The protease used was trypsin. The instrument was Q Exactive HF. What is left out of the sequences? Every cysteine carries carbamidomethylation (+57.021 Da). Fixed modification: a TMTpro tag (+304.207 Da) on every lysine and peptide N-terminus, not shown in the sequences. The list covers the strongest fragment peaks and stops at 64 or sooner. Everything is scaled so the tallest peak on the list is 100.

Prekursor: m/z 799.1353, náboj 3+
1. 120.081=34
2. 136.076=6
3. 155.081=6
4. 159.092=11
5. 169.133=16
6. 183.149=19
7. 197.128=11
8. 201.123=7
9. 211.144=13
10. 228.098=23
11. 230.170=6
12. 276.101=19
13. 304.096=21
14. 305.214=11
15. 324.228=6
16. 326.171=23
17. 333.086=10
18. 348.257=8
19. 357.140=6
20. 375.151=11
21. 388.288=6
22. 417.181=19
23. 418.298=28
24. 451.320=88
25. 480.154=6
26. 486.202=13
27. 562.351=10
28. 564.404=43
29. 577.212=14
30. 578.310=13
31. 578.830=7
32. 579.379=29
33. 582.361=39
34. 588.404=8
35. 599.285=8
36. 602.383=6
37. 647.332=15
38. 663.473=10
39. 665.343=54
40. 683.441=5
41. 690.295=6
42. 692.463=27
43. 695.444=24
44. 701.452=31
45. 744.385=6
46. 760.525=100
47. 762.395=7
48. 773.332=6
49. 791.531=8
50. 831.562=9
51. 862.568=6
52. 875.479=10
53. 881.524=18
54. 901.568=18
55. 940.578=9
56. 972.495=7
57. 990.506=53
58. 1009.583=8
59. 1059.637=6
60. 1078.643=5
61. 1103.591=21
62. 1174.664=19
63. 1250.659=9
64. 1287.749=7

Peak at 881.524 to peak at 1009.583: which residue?
The peaks are 128.059 apart, matching glutamine (Q) with residue mass 128.059.

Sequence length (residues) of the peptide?
It contains 16 residues.

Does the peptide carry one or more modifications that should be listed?
No, none to report.

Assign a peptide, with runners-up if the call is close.
IPSVVTGTDIVQWLMK
Estimated confidence: confident, 99%
Lower-ranked matches: n/a

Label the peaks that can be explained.
451.320 y1, 582.361 y2, 695.444 y3, 881.524 y4, 1009.583 y5, 418.298 b1, 602.383 b3, 701.452 b4, 901.568 b6, 1059.637 b8, 1174.664 b9, 1287.749 b10, 683.441 b4-H2O, 940.578 b7-H2O, 375.151 internal-TGTD, 159.092 W immonium, 305.214 tag ion
Apparently also in the isolation window: ASDSPIDLFCGDFVGDISEAVIQK/4 at m/z 798.67, with 578.310 b3, 579.379 y2, 665.343 b4, 692.463 y3, 762.395 b5, 791.531 y4, 862.568 y5, 875.479 b6, 990.506 b7, 1078.643 y7, 1103.591 b8, 1250.659 b9